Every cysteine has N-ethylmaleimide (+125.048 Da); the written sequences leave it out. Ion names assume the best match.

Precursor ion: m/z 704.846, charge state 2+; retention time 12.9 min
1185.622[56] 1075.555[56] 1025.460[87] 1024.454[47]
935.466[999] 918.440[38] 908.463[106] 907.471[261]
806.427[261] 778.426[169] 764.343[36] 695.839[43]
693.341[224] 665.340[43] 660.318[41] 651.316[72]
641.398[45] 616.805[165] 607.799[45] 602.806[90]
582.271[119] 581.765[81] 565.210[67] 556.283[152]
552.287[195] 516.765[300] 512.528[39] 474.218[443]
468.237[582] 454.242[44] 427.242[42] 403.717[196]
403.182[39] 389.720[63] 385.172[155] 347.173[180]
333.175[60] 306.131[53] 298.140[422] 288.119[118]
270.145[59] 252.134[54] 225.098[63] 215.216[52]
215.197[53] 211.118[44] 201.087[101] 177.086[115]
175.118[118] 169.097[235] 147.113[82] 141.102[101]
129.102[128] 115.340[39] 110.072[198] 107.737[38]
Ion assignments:
177.086  y2+
306.131  y3+
474.218  y5+
427.242  b4+
556.283  b5+
693.341  b6+
347.173  b6++
806.427  b7+
403.717  b7++
935.466  b8+
468.237  b8++
516.765  b9++
552.287  b10++
616.805  b11++
660.318  b12++
288.119  y3-H2O+
582.271  y11-H2O++
211.118  b2-NH3+
918.440  b8-NH3+
607.799  b11-H2O++
651.316  b12-H2O++
778.426  a7+
907.471  a8+
695.839  parent-H2O++
141.102  int PA-CO
169.097  int PA
201.087  int AE
298.140  int EPA
385.172  int PAES
110.072  H immonium
Possible identities: {"ARAQEHLEPAESA": "99%"}
Modifications: none
Intensity explained: 79%
Neutral mass: 1407.677 Da

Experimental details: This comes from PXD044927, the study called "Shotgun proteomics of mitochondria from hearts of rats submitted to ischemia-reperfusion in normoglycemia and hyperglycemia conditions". Sample from Rattus norvegicus. Sample conditions: material: cardiac mitochondria; treatment: ex vivo ischemia-reperfusion; medium: hyperglycemic Krebs-Henseleit buffer. The proteins had been digested by trypsin. The data come from Q Exactive HF.